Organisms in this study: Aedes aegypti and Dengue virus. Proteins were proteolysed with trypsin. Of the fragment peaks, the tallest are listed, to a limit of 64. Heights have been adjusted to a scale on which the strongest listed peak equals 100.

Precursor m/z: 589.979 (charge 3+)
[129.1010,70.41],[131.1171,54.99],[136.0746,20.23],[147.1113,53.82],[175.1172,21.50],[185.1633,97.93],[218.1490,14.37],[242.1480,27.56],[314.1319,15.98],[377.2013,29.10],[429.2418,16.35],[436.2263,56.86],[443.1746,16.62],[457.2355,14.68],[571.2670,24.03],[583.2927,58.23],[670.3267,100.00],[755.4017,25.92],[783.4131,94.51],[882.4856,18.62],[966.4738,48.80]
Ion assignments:
175.1172: y1
429.2418: a6
436.2263: y4
457.2355: b6
583.2927: y5
670.3267: y6
755.4017: b9
783.4131: y7
882.4856: y8
Possible sequences:
1. AGASGIVQAMVLSFGGFR	high, 90%
Modified residues: none | Molecular formula: C79H126N22O22S | Theoretical neutral mass: 1766.9138 Da | Matched intensity: 46% | Backbone bonds with an ion: 8 of 17 | Neutral mass: 1766.915 Da | Order not fixed by the main ion series: A1-I6, V7-A9, G15-F17